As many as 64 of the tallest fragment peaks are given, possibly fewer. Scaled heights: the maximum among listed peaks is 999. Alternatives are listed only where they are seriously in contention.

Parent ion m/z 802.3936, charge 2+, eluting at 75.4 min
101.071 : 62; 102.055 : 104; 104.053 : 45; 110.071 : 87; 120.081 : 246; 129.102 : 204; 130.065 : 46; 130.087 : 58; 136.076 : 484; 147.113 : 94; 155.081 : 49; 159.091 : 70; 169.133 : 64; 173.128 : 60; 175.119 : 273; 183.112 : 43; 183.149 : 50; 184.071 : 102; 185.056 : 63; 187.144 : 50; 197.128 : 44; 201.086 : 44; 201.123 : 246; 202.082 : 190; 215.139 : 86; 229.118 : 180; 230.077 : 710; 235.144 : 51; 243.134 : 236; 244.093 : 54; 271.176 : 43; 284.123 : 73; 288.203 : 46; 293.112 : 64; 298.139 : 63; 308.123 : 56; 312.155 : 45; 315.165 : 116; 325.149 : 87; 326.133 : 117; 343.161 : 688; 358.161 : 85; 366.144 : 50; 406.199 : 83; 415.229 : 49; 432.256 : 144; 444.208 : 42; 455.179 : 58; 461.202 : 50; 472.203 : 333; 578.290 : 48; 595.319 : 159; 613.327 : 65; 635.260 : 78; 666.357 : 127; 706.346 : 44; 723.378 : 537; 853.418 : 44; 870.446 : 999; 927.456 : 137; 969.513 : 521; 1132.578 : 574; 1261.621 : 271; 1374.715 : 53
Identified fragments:
Imm-E: 102.055
Imm-F: 120.081
Imm-Y: 136.076
int SL-CO: 173.128
y1: 175.119
int SL-H2O: 183.112
int SL: 201.123
a2: 202.082
int LE-CO: 215.139
int DL: 229.118
b2: 230.077
int LE: 243.134
y2-NH3: 271.176
y2: 288.203
int EY: 293.112
int YGS: 308.123
a3: 315.165
b3-H2O: 325.149
b3-NH3: 326.133
b3: 343.161
int DLE: 358.161
int LEY: 406.199
y4-NH3: 415.229
y4: 432.256
a4: 444.208
b4-NH3: 455.179
b4: 472.203
y5-NH3: 578.290
y5: 595.319
b5: 635.260
y6: 666.357
y7-NH3: 706.346
y7: 723.378
y8-NH3: 853.418
y8: 870.446
y9: 969.513
y10: 1132.578
y11: 1261.621
y12: 1374.715
Candidates, best first:
1. NDLEYVFGAYGSLR 99%
Modified residues: none | Theoretical neutral mass: 1602.7678 Da | Bond coverage: 11 of 13 | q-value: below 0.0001 | Protein match: Serine/arginine-rich splicing factor x16 (x16, Q9V3V0) | Organism: Drosophila melanogaster | Observed mass: 1602.773 Da | Stretches of unproven order: N1-D2, G11-S12

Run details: This sample is of Drosophila melanogaster origin. Proteins were subjected to digestion with trypsin. Which instrument and fragmentation? Q Exactive and HCD.